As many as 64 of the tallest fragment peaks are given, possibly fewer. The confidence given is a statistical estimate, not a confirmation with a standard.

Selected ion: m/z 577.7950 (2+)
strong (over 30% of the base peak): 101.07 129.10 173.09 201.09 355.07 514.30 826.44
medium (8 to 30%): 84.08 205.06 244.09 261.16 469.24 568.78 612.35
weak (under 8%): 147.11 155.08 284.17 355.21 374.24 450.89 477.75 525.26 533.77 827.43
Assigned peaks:
ion	m/z
y1	147.11
y2	284.17
y3	355.21
y5	612.35
y7	826.44
y8^2+	477.75
b2	201.09
y1-H2O	129.10
y8-NH3^2+	469.24
a2	173.09
precursor-H2O^2+	568.78
internal QD	244.09
imm(K-NH3)	84.08
imm(Q)	101.07
Likeliest peptide: AEQDVEKAHK
Probability correct: 0.99
Lower-ranked matches: none found
Formula: C48H79N15O18
Bond coverage: 6 of 9
Source protein: Protein GrpE (grpE, Q88DU1)
Position in protein: 54-63
Species: Pseudomonas putida
Residues whose order the peaks leave open: A1-E2, D4-V5, E6-K7

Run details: Sample organism: Pseudomonas putida KT2440. Conditions of this sample: strain: PaW85 (KT2440 isogenic); material: whole cells; genotype: truA deletion; medium: M9 glucose + casamino acids; time: mid-log phase. Protein digestion was performed with trypsin. Measurements were performed with LTQ Orbitrap XL as the instrument.